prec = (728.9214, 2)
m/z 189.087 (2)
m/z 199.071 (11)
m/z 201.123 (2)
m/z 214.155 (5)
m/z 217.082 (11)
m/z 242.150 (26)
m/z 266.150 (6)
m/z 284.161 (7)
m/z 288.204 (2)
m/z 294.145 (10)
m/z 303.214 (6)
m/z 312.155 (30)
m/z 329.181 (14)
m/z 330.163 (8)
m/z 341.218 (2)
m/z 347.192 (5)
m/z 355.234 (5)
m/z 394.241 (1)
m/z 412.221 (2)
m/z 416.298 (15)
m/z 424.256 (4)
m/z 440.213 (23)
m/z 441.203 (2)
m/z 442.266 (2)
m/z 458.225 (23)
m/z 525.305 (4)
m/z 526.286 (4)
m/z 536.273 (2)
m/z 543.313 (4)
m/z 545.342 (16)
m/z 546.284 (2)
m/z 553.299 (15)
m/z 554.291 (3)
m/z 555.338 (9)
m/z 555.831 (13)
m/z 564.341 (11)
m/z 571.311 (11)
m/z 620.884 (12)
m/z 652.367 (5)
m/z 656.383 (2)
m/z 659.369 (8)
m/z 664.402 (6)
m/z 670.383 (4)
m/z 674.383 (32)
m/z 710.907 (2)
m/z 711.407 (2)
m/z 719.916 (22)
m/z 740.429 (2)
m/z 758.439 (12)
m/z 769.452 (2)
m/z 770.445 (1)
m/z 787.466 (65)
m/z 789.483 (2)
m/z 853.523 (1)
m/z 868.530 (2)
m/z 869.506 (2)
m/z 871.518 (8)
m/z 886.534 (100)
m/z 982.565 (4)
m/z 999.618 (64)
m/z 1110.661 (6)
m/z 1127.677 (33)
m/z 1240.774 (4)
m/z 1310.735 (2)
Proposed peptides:
  ESIQIVLEELRK 99%
Modifications: none | Chemical formula: C64H113N17O21 | Theoretical neutral mass: 1455.8297 Da | Precursor error: -1.0 ppm | Share of listed intensity explained: 87% | Taxon: Homo sapiens | Measured neutral mass: 1455.828 Da
Ion assignments: a2 at 189.09; b2-H2O at 199.07; int(SI) at 201.12; int(IQ-CO) at 214.16; b2 at 217.08; int(IQ) at 242.15; y2 at 303.21; b3-H2O at 312.16; int(SIQ) at 329.18; b3 at 330.16; int(QIV) at 341.22; int(IQI) at 355.23; y6^2 at 394.24; y3 at 416.30; b4-H2O at 440.21; b4-NH3 at 441.20; int(SIQI) at 442.27; b4 at 458.23; a5 at 543.31; y4 at 545.34; b5-H2O at 553.30; y9-H2O^2 at 555.34; y9-NH3^2 at 555.83; y9^2 at 564.34; b5 at 571.31; y10^2 at 620.88; b6-H2O at 652.37; y11^2 at 664.40; b6 at 670.38; y5 at 674.38; precursor-H2O^2 at 719.92; y6-H2O at 769.45; y6-NH3 at 770.45; y6 at 787.47; y7-H2O at 868.53; y7-NH3 at 869.51; y7 at 886.53; y8 at 999.62; y9-NH3 at 1110.66; y9 at 1127.68; y10 at 1240.77; b11 at 1310.74

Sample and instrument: Sample source (organism): Homo sapiens. Precursors were fragmented using HCD.